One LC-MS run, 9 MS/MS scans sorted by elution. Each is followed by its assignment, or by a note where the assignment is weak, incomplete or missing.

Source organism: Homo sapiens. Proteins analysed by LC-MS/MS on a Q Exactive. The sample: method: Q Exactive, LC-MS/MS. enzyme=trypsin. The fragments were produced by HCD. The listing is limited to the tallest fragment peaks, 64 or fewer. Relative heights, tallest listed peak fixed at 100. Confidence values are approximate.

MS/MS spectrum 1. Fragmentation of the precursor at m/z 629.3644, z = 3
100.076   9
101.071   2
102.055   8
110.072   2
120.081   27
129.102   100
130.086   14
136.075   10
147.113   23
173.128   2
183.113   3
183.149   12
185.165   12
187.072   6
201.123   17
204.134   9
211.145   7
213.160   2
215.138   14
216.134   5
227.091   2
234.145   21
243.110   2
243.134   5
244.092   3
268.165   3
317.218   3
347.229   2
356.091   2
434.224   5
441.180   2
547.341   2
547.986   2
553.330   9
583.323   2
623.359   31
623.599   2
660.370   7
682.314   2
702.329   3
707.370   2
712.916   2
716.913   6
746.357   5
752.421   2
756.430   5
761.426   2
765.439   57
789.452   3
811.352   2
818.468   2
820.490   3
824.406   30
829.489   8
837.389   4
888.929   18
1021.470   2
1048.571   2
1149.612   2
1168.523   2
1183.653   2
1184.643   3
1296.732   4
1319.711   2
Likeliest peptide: EVKPLGLTVMRDVTISK (prob. 99%)
Formula: C83H148N22O25S
Matched intensity: 58%
Neutral mass: 1885.071 Da
Annotation:
100.076   9 <?>
101.071   2 <?>
102.055   8 <a1>
110.072   2 <?>
120.081   27 <?>
129.102   100 <y1-H2O>
130.086   14 <y1-NH3>
136.075   10 <?>
147.113   23 <y1>
173.128   2 <?>
183.113   3 <?>
183.149   12 <?>
185.165   12 <?>
187.072   6 <?>
201.123   17 <a2>
204.134   9 <?>
211.145   7 <?>
213.160   2 <?>
215.138   14 <?>
216.134   5 <y2-H2O>
227.091   2 <?>
234.145   21 <y2>
243.110   2 <?>
243.134   5 <?>
244.092   3 <?>
268.165   3 <int(PLG)>
317.218   3 <?>
347.229   2 <y3>
356.091   2 <?>
434.224   5 <?>
441.180   2 <?>
547.341   2 <y5>
547.986   2 <?>
553.330   9 <y15^3>
583.323   2 <?>
623.359   31 <p-H2O^3>
623.599   2 <?>
660.370   7 <y12^2>
682.314   2 <?>
702.329   3 <?>
707.370   2 <?>
712.916   2 <?>
716.913   6 <y13^2>
746.357   5 <?>
752.421   2 <?>
756.430   5 <y14-H2O^2>
761.426   2 <b14-H2O^2>
765.439   57 <y14^2>
789.452   3 <?>
811.352   2 <?>
818.468   2 <y7>
820.490   3 <b8-H2O>
824.406   30 <?>
829.489   8 <y15^2>
837.389   4 <?>
888.929   18 <?>
1021.470   2 <?>
1048.571   2 <y9>
1149.612   2 <y10>
1168.523   2 <?>
1183.653   2 <?>
1184.643   3 <?>
1296.732   4 <?>
1319.711   2 <?>

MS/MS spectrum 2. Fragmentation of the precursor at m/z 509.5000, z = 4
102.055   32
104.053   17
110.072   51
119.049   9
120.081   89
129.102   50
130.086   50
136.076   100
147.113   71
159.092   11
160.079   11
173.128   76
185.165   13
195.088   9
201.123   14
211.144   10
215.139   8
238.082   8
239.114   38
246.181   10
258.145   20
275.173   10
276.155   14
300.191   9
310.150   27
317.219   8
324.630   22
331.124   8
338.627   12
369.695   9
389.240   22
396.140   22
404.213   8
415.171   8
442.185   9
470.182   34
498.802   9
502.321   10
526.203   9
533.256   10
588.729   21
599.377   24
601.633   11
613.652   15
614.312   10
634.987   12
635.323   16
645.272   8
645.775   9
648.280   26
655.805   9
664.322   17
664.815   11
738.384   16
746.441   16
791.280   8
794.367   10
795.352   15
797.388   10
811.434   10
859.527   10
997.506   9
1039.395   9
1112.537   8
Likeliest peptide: THAC[+57.0215]YEYNHIFPLLEK (prob. 99%)
Formula: C94H135N23O26S
Matched intensity: 59%
Neutral mass: 2033.971 Da
Annotation:
102.055   32 <Imm-E>
104.053   17 <?>
110.072   51 <Imm-H>
119.049   9 <?>
120.081   89 <Imm-F>
129.102   50 <y1-H2O>
130.086   50 <y1-NH3>
136.076   100 <Imm-Y>
147.113   71 <y1>
159.092   11 <?>
160.079   11 <?>
173.128   76 <?>
185.165   13 <?>
195.088   9 <?>
201.123   14 <?>
211.144   10 <int(PL)>
215.139   8 <?>
238.082   8 <?>
239.114   38 <b2>
246.181   10 <?>
258.145   20 <y2-H2O>
275.173   10 <?>
276.155   14 <y2>
300.191   9 <y5^2>
310.150   27 <b3>
317.219   8 <?>
324.630   22 <?>
331.124   8 <?>
338.627   12 <?>
369.695   9 <?>
389.240   22 <y3>
396.140   22 <?>
404.213   8 <?>
415.171   8 <int(YNH)>
442.185   9 <a4>
470.182   34 <b4>
498.802   9 <y8^2>
502.321   10 <y4>
526.203   9 <?>
533.256   10 <?>
588.729   21 <b9^2>
599.377   24 <y5>
601.633   11 <?>
613.652   15 <?>
614.312   10 <?>
634.987   12 <?>
635.323   16 <?>
645.272   8 <b10^2>
645.775   9 <b10^2+i>
648.280   26 <?>
655.805   9 <?>
664.322   17 <?>
664.815   11 <?>
738.384   16 <?>
746.441   16 <y6>
791.280   8 <?>
794.367   10 <?>
795.352   15 <?>
797.388   10 <?>
811.434   10 <?>
859.527   10 <y7>
997.506   9 <?>
1039.395   9 <b8>
1112.537   8 <?>

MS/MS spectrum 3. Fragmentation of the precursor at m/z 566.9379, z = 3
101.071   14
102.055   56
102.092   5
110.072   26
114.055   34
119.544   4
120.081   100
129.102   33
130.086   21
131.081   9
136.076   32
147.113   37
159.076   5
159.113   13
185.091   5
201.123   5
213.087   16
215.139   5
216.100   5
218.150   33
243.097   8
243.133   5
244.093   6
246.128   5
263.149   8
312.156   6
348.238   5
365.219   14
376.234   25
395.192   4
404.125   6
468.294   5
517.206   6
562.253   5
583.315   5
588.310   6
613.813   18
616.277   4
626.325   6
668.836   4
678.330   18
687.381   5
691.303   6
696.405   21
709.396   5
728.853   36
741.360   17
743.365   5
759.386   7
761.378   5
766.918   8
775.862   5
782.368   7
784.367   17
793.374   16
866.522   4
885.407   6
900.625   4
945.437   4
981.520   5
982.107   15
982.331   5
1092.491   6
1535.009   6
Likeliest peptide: [+42.0106]-AETEERSLDNFFAK (prob. 99%)
Formula: C74H111N19O27
Matched intensity: 56%
Neutral mass: 1697.792 Da
Annotation:
101.071   14 <?>
102.055   56 <Imm-E>
102.092   5 <?>
110.072   26 <?>
114.055   34 <b1>
119.544   4 <?>
120.081   100 <Imm-F>
129.102   33 <y1-H2O>
130.086   21 <y1-NH3>
131.081   9 <?>
136.076   32 <?>
147.113   37 <y1>
159.076   5 <?>
159.113   13 <?>
185.091   5 <?>
201.123   5 <y2-NH3>
213.087   16 <?>
215.139   5 <?>
216.100   5 <?>
218.150   33 <y2>
243.097   8 <b2>
243.133   5 <?>
244.093   6 <?>
246.128   5 <?>
263.149   8 <?>
312.156   6 <?>
348.238   5 <?>
365.219   14 <y3>
376.234   25 <?>
395.192   4 <?>
404.125   6 <?>
468.294   5 <?>
517.206   6 <?>
562.253   5 <?>
583.315   5 <?>
588.310   6 <?>
613.813   18 <y10^2>
616.277   4 <?>
626.325   6 <y5>
668.836   4 <?>
678.330   18 <y11^2>
687.381   5 <?>
691.303   6 <?>
696.405   21 <?>
709.396   5 <?>
728.853   36 <y12^2>
741.360   17 <y6>
743.365   5 <?>
759.386   7 <?>
761.378   5 <?>
766.918   8 <?>
775.862   5 <?>
782.368   7 <?>
784.367   17 <y13-H2O^2>
793.374   16 <y13^2>
866.522   4 <?>
885.407   6 <?>
900.625   4 <?>
945.437   4 <?>
981.520   5 <?>
982.107   15 <?>
982.331   5 <?>
1092.491   6 <?>
1535.009   6 <?>

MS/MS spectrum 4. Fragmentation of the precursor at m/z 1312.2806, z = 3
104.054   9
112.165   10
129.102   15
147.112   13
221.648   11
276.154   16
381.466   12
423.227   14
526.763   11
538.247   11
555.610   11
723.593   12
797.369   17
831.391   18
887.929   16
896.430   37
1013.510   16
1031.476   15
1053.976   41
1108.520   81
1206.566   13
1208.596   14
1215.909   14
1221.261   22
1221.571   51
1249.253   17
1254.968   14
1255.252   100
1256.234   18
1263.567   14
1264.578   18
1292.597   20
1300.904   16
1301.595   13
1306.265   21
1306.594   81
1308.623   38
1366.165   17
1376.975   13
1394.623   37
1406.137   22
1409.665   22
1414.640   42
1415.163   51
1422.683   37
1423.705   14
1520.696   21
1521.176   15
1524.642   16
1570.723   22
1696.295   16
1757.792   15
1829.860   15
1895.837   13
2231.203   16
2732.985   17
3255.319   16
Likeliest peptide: GDTPSSC[+57.0215]C[+57.0215]IINNSNGNRTIVLHDTSLPDVSATDFEK (prob. 90%)
Formula: C162H260N48O62S2
Matched intensity: 37%
Neutral mass: 3933.820 Da
Annotation:
104.054   9 <?>
112.165   10 <?>
129.102   15 <y1-H2O>
147.112   13 <y1>
221.648   11 <?>
276.154   16 <y2>
381.466   12 <?>
423.227   14 <y3>
526.763   11 <?>
538.247   11 <y4>
555.610   11 <?>
723.593   12 <?>
797.369   17 <y7>
831.391   18 <y15^2>
887.929   16 <y16^2>
896.430   37 <y8>
1013.510   16 <?>
1031.476   15 <b19^2>
1053.976   41 <?>
1108.520   81 <y10>
1206.566   13 <?>
1208.596   14 <?>
1215.909   14 <?>
1221.261   22 <?>
1221.571   51 <?>
1249.253   17 <?>
1254.968   14 <?>
1255.252   100 <?>
1256.234   18 <?>
1263.567   14 <b23^2>
1264.578   18 <?>
1292.597   20 <?>
1300.904   16 <?>
1301.595   13 <?>
1306.265   21 <p-H2O^3>
1306.594   81 <p-NH3^3>
1308.623   38 <y12>
1366.165   17 <?>
1376.975   13 <?>
1394.623   37 <?>
1406.137   22 <?>
1409.665   22 <y13>
1414.640   42 <?>
1415.163   51 <?>
1422.683   37 <y26^2>
1423.705   14 <?>
1520.696   21 <?>
1521.176   15 <?>
1524.642   16 <?>
1570.723   22 <?>
1696.295   16 <?>
1757.792   15 <y16-NH3>
1829.860   15 <?>
1895.837   13 <?>
2231.203   16 <?>
2732.985   17 <?>
3255.319   16 <?>

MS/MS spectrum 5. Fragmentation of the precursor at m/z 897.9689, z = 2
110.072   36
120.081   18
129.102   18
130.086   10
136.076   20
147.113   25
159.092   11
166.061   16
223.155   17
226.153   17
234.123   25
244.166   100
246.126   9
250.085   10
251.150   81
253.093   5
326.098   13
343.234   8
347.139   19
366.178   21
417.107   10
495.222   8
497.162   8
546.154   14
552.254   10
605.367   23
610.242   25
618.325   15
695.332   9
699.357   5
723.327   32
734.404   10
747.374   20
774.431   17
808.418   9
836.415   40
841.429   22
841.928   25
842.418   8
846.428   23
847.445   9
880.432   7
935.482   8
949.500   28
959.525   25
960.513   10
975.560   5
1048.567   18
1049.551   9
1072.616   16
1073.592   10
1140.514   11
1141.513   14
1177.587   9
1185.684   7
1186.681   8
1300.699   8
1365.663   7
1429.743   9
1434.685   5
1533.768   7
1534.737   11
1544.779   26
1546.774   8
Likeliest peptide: LHDEDLLLVEGMSVPK (prob. 99%)
Formula: C79H131N19O26S
Matched intensity: 69%
Neutral mass: 1793.923 Da
Annotation:
110.072   36 <Imm-H>
120.081   18 <?>
129.102   18 <y1-H2O>
130.086   10 <y1-NH3>
136.076   20 <?>
147.113   25 <y1>
159.092   11 <?>
166.061   16 <?>
223.155   17 <a2>
226.153   17 <y2-H2O>
234.123   25 <?>
244.166   100 <y2>
246.126   9 <?>
250.085   10 <?>
251.150   81 <b2>
253.093   5 <int(HD)>
326.098   13 <?>
343.234   8 <y3>
347.139   19 <?>
366.178   21 <b3>
417.107   10 <?>
495.222   8 <b4>
497.162   8 <int(HDED)>
546.154   14 <?>
552.254   10 <?>
605.367   23 <?>
610.242   25 <b5>
618.325   15 <y6>
695.332   9 <a6>
699.357   5 <?>
723.327   32 <b6>
734.404   10 <?>
747.374   20 <y7>
774.431   17 <?>
808.418   9 <a7>
836.415   40 <b7>
841.429   22 <y15^2>
841.928   25 <y15^2+i>
842.418   8 <?>
846.428   23 <y8>
847.445   9 <?>
880.432   7 <?>
935.482   8 <?>
949.500   28 <b8>
959.525   25 <y9>
960.513   10 <?>
975.560   5 <?>
1048.567   18 <b9>
1049.551   9 <?>
1072.616   16 <y10>
1073.592   10 <?>
1140.514   11 <?>
1141.513   14 <?>
1177.587   9 <b10>
1185.684   7 <y11>
1186.681   8 <y11+i>
1300.699   8 <y12>
1365.663   7 <b12>
1429.743   9 <y13>
1434.685   5 <b13-H2O>
1533.768   7 <b14-H2O>
1534.737   11 <?>
1544.779   26 <y14>
1546.774   8 <?>

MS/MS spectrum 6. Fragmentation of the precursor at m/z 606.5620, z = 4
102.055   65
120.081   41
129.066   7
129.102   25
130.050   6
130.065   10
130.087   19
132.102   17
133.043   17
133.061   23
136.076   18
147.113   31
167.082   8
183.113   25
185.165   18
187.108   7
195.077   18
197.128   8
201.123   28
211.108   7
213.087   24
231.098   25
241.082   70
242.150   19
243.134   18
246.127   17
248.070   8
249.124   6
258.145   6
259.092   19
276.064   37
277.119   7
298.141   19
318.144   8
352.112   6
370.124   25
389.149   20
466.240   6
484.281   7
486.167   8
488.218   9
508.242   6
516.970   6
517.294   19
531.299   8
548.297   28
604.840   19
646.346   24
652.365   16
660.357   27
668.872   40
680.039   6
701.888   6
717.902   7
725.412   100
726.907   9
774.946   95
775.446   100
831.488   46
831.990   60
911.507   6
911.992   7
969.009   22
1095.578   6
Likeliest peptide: EEEVDC[+57.0215]LVLQLHRVGEQLEK (prob. 99%)
Formula: C103H171N29O36S
Matched intensity: 71%
Neutral mass: 2422.219 Da
Annotation:
102.055   65 <a1>
120.081   41 <?>
129.066   7 <?>
129.102   25 <y1-H2O>
130.050   6 <?>
130.065   10 <?>
130.087   19 <y1-NH3>
132.102   17 <?>
133.043   17 <Imm-C(cam)>
133.061   23 <?>
136.076   18 <?>
147.113   31 <y1>
167.082   8 <?>
183.113   25 <?>
185.165   18 <?>
187.108   7 <?>
195.077   18 <?>
197.128   8 <?>
201.123   28 <?>
211.108   7 <?>
213.087   24 <?>
231.098   25 <a2>
241.082   70 <b2-H2O>
242.150   19 <int(LQ)>
243.134   18 <int(LE)>
246.127   17 <?>
248.070   8 <int(DC[+57.0215]-CO)>
249.124   6 <?>
258.145   6 <y2-H2O>
259.092   19 <b2>
276.064   37 <int(DC[+57.0215])>
277.119   7 <?>
298.141   19 <?>
318.144   8 <?>
352.112   6 <?>
370.124   25 <b3-H2O>
389.149   20 <int(DC[+57.0215]L)>
466.240   6 <?>
484.281   7 <?>
486.167   8 <?>
488.218   9 <int(VDC[+57.0215]L)>
508.242   6 <?>
516.970   6 <y13^3>
517.294   19 <y4>
531.299   8 <?>
548.297   28 <y9^2>
604.840   19 <y10^2>
646.346   24 <y5>
652.365   16 <?>
660.357   27 <y11-NH3^2>
668.872   40 <y11^2>
680.039   6 <?>
701.888   6 <?>
717.902   7 <?>
725.412   100 <y12^2>
726.907   9 <?>
774.946   95 <y13^2>
775.446   100 <y13^2+i>
831.488   46 <y14^2>
831.990   60 <y14^2+i>
911.507   6 <y15^2>
911.992   7 <?>
969.009   22 <y16^2>
1095.578   6 <y9>

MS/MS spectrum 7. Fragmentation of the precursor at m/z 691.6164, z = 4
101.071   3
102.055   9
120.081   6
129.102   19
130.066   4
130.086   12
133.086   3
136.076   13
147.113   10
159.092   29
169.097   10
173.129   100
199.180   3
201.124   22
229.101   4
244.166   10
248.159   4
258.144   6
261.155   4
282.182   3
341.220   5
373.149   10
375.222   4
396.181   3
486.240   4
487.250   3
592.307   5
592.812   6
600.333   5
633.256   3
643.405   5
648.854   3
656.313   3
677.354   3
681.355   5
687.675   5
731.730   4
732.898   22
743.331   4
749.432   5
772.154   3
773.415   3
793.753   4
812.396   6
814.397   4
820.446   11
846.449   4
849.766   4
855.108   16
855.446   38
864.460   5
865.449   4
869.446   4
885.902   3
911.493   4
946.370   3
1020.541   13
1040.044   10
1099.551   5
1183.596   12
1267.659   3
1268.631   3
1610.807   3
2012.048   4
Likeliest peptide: SLGQWLQ[+0.9840]EEKVPAIYGVDTRMLTK (prob. 95%); or SLGQ[+0.9840]WLQEEKVPAIYGVDTRMLTK (prob. 5%)
Formula: C124H199N31O38S
Matched intensity: 71%
Neutral mass: 2762.436 Da
Annotation (top candidate):
101.071   3 <Imm-Q>
102.055   9 <Imm-E>
120.081   6 <?>
129.102   19 <y1-H2O>
130.066   4 <?>
130.086   12 <y1-NH3>
133.086   3 <?>
136.076   13 <Imm-Y>
147.113   10 <y1>
159.092   29 <Imm-W>
169.097   10 <int(PA)>
173.129   100 <a2>
199.180   3 <?>
201.124   22 <b2>
229.101   4 <?>
244.166   10 <?>
248.159   4 <y2>
258.144   6 <b3>
261.155   4 <?>
282.182   3 <int(PAI)>
341.220   5 <?>
373.149   10 <?>
375.222   4 <y6^2>
396.181   3 <?>
486.240   4 <?>
487.250   3 <?>
592.307   5 <y10^2>
592.812   6 <y10^2+i>
600.333   5 <?>
633.256   3 <?>
643.405   5 <?>
648.854   3 <y11^2>
656.313   3 <?>
677.354   3 <?>
681.355   5 <?>
687.675   5 <?>
731.730   4 <?>
732.898   22 <y13^2>
743.331   4 <?>
749.432   5 <y6>
772.154   3 <?>
773.415   3 <y14-H2O^2>
793.753   4 <?>
812.396   6 <?>
814.397   4 <b7>
820.446   11 <?>
846.449   4 <y7-H2O>
849.766   4 <?>
855.108   16 <y22^3>
855.446   38 <y22^3+i>
864.460   5 <y7>
865.449   4 <?>
869.446   4 <?>
885.902   3 <?>
911.493   4 <?>
946.370   3 <?>
1020.541   13 <y9>
1040.044   10 <y18^2>
1099.551   5 <?>
1183.596   12 <y10>
1267.659   3 <?>
1268.631   3 <?>
1610.807   3 <?>
2012.048   4 <?>

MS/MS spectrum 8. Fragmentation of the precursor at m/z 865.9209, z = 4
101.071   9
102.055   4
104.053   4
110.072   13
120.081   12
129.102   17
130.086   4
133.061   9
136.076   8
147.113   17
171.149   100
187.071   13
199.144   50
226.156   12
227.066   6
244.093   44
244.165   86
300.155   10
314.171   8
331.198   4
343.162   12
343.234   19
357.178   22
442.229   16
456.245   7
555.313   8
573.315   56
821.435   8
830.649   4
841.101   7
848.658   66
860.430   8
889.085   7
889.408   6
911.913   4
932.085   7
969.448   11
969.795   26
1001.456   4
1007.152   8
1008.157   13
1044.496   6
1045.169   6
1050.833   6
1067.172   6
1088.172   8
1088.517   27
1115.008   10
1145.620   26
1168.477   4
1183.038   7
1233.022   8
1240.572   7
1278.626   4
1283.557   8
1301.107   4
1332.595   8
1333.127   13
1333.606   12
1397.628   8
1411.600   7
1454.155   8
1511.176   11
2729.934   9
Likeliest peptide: VVDQILEGEIHMGGQEHFYM[+15.9949]ETQSMLVVPK (prob. 55%); or VVDQILEGEIHMGGQEHFYMETQSM[+15.9949]LVVPK (prob. 30%)
Neutral mass: 3459.654 Da
Annotation (top candidate):
101.071   9 <Imm-Q>
102.055   4 <Imm-E>
104.053   4 <Imm-M>
110.072   13 <Imm-H>
120.081   12 <Imm-F>
129.102   17 <y1-H2O>
130.086   4 <y1-NH3>
133.061   9 <?>
136.076   8 <Imm-Y>
147.113   17 <y1>
171.149   100 <a2>
187.071   13 <int(EG)>
199.144   50 <b2>
226.156   12 <y2-H2O>
227.066   6 <?>
244.093   44 <int(DQ)>
244.165   86 <y2>
300.155   10 <int(LEG)>
314.171   8 <b3>
331.198   4 <?>
343.162   12 <int(VDQ)>
343.234   19 <y3>
357.178   22 <int(DQI)>
442.229   16 <b4>
456.245   7 <int(VDQI)>
555.313   8 <b5>
573.315   56 <?>
821.435   8 <?>
830.649   4 <?>
841.101   7 <?>
848.658   66 <?>
860.430   8 <?>
889.085   7 <?>
889.408   6 <?>
911.913   4 <?>
932.085   7 <?>
969.448   11 <?>
969.795   26 <?>
1001.456   4 <?>
1007.152   8 <y26^3>
1008.157   13 <?>
1044.496   6 <?>
1045.169   6 <?>
1050.833   6 <?>
1067.172   6 <?>
1088.172   8 <y28^3>
1088.517   27 <?>
1115.008   10 <?>
1145.620   26 <?>
1168.477   4 <?>
1183.038   7 <y20^2>
1233.022   8 <?>
1240.572   7 <?>
1278.626   4 <y11>
1283.557   8 <?>
1301.107   4 <?>
1332.595   8 <?>
1333.127   13 <?>
1333.606   12 <?>
1397.628   8 <?>
1411.600   7 <?>
1454.155   8 <?>
1511.176   11 <?>
2729.934   9 <?>

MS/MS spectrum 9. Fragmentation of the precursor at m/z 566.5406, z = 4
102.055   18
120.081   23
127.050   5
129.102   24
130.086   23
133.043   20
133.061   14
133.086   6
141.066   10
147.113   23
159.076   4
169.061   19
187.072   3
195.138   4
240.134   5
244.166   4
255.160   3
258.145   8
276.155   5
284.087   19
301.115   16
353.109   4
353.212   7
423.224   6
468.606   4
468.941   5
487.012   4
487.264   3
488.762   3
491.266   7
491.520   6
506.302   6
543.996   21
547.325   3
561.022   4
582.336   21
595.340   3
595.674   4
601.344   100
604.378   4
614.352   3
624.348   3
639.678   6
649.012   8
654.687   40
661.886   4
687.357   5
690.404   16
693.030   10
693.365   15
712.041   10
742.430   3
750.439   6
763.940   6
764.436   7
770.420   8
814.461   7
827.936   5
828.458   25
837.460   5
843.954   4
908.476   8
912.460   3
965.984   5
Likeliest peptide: EGDC[+57.0215]GDILRLIRELAEFEK (prob. 99%)
Formula: C97H159N27O33S
Matched intensity: 66%
Neutral mass: 2262.133 Da
Annotation:
102.055   18 <a1>
120.081   23 <Imm-F>
127.050   5 <?>
129.102   24 <y1-H2O>
130.086   23 <y1-NH3>
133.043   20 <Imm-C(cam)>
133.061   14 <?>
133.086   6 <?>
141.066   10 <?>
147.113   23 <y1>
159.076   4 <a2>
169.061   19 <b2-H2O>
187.072   3 <b2>
195.138   4 <?>
240.134   5 <?>
244.166   4 <?>
255.160   3 <?>
258.145   8 <y2-H2O>
276.155   5 <y2>
284.087   19 <b3-H2O>
301.115   16 <?>
353.109   4 <?>
353.212   7 <?>
423.224   6 <y3>
468.606   4 <y11^3>
468.941   5 <y11^3+i>
487.012   4 <?>
487.264   3 <?>
488.762   3 <?>
491.266   7 <y16^4>
491.520   6 <y16^4+i>
506.302   6 <y12^3>
543.996   21 <y13^3>
547.325   3 <?>
561.022   4 <?>
582.336   21 <y14^3>
595.340   3 <?>
595.674   4 <?>
601.344   100 <y15^3>
604.378   4 <?>
614.352   3 <?>
624.348   3 <y10^2>
639.678   6 <?>
649.012   8 <?>
654.687   40 <y16^3>
661.886   4 <?>
687.357   5 <?>
690.404   16 <?>
693.030   10 <y17^3>
693.365   15 <y17^3+i>
712.041   10 <y18^3>
742.430   3 <?>
750.439   6 <y12-NH3^2>
763.940   6 <?>
764.436   7 <?>
770.420   8 <?>
814.461   7 <?>
827.936   5 <?>
828.458   25 <?>
837.460   5 <?>
843.954   4 <?>
908.476   8 <?>
912.460   3 <b16-NH3^2>
965.984   5 <?>